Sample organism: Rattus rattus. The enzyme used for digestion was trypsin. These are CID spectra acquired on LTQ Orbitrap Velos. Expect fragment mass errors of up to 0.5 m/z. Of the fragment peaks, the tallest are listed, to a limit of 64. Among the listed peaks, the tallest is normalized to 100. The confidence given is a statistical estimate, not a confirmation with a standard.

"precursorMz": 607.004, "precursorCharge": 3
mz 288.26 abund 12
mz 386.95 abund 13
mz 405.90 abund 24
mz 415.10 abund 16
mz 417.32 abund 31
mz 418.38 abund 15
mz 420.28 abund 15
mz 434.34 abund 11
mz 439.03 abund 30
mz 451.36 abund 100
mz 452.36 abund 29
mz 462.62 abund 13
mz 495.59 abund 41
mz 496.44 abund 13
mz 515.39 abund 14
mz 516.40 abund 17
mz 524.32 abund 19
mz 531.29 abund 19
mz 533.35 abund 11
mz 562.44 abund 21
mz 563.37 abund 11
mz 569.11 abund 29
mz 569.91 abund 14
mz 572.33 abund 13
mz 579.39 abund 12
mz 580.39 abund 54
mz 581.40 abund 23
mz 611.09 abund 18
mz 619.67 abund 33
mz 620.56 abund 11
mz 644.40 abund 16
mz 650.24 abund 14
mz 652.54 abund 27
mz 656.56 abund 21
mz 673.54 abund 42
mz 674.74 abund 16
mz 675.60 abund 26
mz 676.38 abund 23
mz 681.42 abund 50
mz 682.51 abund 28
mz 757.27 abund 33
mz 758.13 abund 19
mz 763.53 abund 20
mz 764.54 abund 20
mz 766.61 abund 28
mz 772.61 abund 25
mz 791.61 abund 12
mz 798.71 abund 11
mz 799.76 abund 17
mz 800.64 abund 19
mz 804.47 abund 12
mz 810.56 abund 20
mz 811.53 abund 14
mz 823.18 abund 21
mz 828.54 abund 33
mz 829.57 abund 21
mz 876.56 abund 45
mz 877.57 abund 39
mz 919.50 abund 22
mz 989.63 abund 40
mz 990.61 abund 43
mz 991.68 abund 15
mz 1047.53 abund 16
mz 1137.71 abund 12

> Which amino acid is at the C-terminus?
Arginine, symbol R.

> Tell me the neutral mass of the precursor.
Applying (m/z − 1.00728) × 3 yields 1817.990 Da.

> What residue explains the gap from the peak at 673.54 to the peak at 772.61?
The two peaks differ by 99.07; this matches valine (V), residue mass 99.07.

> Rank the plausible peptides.
[+304.2054]-LLAAVQDQC[+57.0215]VEIR
Match probability: 99%

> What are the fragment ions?
ion	m/z
y2	288.26
y3	417.32
y4	516.40
y8^2+	524.32
b8^2+	572.33
b9^2+	652.54
b4	673.54
y5	676.38
b11^2+	766.61
b5	772.61
y6	804.47
b12^2+	823.18
y7	919.50
y8	1047.53

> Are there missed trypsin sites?
No.

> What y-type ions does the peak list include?
y2, y3, y4, y5, y6, y7 and y8.

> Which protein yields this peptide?
NBAS subunit of NRZ tethering complex (Nbas, F1M0U5, Rattus norvegicus), residues 134 to 146.

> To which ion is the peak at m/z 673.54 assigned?
That's b4 at m/z 673.54, in other words the first 4 residues (LLAA), charge 1+.